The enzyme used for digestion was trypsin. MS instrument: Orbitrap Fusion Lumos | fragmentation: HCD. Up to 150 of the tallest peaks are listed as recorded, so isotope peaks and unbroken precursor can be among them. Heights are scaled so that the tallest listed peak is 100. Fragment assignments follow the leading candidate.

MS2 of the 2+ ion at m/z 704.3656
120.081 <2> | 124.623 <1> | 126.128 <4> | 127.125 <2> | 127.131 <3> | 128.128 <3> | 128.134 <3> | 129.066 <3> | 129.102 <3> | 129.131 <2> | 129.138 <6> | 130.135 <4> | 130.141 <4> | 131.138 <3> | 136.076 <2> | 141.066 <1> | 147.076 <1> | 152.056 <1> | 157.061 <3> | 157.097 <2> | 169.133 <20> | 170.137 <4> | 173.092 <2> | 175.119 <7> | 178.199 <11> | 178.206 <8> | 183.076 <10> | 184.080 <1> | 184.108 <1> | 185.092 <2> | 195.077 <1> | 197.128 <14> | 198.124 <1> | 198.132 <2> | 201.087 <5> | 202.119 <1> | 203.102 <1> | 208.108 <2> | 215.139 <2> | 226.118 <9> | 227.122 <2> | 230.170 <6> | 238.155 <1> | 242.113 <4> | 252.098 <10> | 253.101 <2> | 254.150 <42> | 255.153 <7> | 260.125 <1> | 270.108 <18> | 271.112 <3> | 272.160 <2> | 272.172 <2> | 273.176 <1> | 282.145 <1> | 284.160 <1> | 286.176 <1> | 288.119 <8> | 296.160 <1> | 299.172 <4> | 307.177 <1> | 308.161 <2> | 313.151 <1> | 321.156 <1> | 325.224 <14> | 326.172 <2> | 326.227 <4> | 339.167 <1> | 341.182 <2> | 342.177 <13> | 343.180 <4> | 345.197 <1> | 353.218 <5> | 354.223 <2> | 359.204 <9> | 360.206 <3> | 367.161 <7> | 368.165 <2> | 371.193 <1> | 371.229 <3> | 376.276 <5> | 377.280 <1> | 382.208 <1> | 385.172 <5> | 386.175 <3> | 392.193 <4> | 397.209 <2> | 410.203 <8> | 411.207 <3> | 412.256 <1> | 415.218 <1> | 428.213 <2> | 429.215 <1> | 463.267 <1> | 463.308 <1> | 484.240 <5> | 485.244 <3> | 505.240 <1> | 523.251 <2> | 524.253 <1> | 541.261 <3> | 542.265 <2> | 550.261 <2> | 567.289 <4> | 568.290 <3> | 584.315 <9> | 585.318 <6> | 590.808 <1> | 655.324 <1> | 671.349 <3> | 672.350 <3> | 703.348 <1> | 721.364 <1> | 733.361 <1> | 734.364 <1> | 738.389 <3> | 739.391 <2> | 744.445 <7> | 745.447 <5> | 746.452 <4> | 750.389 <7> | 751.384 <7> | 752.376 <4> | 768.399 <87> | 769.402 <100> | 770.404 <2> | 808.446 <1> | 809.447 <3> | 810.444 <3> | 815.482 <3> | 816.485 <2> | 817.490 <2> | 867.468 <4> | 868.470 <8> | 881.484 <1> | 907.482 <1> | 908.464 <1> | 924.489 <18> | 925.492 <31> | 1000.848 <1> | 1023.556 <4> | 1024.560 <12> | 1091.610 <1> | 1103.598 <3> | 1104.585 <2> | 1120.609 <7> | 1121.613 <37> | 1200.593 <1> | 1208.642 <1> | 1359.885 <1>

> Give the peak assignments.
175.119 (y1 +R), 359.204 (y3 +PS), 584.315 (y5 +PQ), 671.349 (y6 +S), 768.399 (y7 +P), 867.468 (y8 +V), 924.489 (y9 +G), 1023.556 (y10 +V), 1120.609 (y11 +P), 201.087 (b2 +(+42.01)-AS), 288.119 (b3 +S), 385.172 (b4 +P), 484.240 (b5 +V), 541.261 (b6 +G), 342.177 (y3-NH3), 567.289 (y5-NH3), 750.389 (y7-H2O), 183.076 (b2-H2O), 270.108 (b3-H2O), 367.161 (b4-H2O), 523.251 (b6-H2O), 173.092 (a2), 260.125 (a3), 254.150 (int. PVG), 282.145 (int. PSP), 284.160 (int. SPV), 313.151 (int. SPQ), 341.182 (int. SPVG), 353.218 (int. PVGV), 371.193 (int. SSPV), 410.203 (int. PSPQ), 126.128 (reporter ion), 127.125 (reporter ion), 127.131 (reporter ion), 128.128 (reporter ion), 128.134 (reporter ion), 129.131 (reporter ion), 129.138 (reporter ion), 130.135 (reporter ion), 130.141 (reporter ion), 131.138 (reporter ion), 184.080 (b2-H2O iso1), 255.153 (int. PVG iso1), 271.112 (b3-H2O iso1), 343.180 (y3-NH3 iso1), 354.223 (int. PVGV iso1), 360.206 (y3 iso1), 368.165 (b4-H2O iso1), 386.175 (b4 iso1), 411.207 (int. PSPQ iso1), 485.244 (b5 iso1), 542.265 (b6 iso1), 568.290 (y5-NH3 iso1), 585.318 (y5 iso1)

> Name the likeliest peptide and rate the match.
- (+42.01)-ASSPVGVPSPQPSR (prob. 99%)